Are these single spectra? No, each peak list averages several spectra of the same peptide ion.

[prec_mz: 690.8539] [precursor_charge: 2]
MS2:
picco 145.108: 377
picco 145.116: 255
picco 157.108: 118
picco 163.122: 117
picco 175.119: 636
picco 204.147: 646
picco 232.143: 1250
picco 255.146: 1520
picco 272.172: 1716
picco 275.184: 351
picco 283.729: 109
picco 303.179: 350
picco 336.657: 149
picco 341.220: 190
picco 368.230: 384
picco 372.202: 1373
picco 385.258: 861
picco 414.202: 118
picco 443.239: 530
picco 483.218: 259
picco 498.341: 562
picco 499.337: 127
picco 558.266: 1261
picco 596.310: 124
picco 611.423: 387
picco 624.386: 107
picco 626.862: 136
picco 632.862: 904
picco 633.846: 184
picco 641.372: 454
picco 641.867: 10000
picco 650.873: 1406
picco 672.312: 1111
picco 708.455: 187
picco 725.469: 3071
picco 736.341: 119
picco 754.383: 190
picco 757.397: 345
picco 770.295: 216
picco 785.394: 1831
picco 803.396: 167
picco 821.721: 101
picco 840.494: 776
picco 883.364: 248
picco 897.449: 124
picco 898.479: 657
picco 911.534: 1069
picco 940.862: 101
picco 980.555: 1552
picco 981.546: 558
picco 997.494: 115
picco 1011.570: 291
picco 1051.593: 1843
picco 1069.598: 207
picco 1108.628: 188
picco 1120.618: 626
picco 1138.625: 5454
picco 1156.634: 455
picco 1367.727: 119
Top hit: [+144.1021]-SAS[+79.9663]ADNLILPR, 0.99
Mods: an iTRAQ 4-plex tag on the N-terminus and phosphorylation on S3 | Intensity explained: 74% | Backbone bonds with an ion: 10 of 10 | Order not shown by the fragments: none
Peak assignments: 175.119 y1 +R; 272.172 y2 +P; 385.258 y3 +L; 498.341 y4 +I; 611.423 y5 +L; 725.469 y6 +N; 840.494 y7 +D; 911.534 y8 +A; 232.143 b1 +[+144.1021]-S; 303.179 b2 +A; 770.295 b6; 883.364 b7 +L; 157.108 y1-H2O; 255.146 y2-NH3; 368.230 y3-NH3; 980.555 y9-H3PO4; 1051.593 y10-H3PO4; 372.202 b3-H3PO4; 443.239 b4-H3PO4; 558.266 b5-H3PO4; 672.312 b6-H3PO4; 785.394 b7-H3PO4; 898.479 b8-H3PO4; 1011.570 b9-H3PO4; 1108.628 b10-H3PO4; 204.147 a1; 275.184 a2; 641.867 parent-H3PO4++; 341.220 internal NLI; 414.202 internal ADNL; 145.108 tag ion; 499.337 y4 isotope; 981.546 y9-H3PO4 isotope

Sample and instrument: Origin (species): Mus musculus. Spectra were acquired by HCD fragmentation.